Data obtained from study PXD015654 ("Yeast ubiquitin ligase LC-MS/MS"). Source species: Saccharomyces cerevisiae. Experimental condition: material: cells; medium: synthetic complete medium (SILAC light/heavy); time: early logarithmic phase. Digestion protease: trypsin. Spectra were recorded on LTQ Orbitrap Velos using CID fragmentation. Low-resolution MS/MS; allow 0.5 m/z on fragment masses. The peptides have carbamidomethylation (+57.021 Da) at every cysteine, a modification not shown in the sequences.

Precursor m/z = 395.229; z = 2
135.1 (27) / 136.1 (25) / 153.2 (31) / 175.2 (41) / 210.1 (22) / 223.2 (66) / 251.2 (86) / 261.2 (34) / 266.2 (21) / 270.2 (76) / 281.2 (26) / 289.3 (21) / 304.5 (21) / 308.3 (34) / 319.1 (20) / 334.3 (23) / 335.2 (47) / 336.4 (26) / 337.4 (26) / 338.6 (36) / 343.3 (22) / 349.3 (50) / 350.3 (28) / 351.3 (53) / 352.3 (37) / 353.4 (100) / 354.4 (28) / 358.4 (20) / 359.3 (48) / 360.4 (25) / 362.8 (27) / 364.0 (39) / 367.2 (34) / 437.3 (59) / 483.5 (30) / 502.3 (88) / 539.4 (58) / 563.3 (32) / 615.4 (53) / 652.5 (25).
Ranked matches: {"HLADLSK(+6)": "80%", "something else": "20%"}
Explained peaks: [(153.2, "y_1+ +K(+6)"), (353.4, "y_3+ +LS"), (539.4, "y_5+ +AD"), (270.2, "y_5++"), (652.5, "y_6+ +L"), (251.2, "b_2+ +HL"), (437.3, "b_4+ +AD"), (135.1, "y_1-H2O+"), (223.2, "a_2+"), (354.4, "y_3+ iso1")]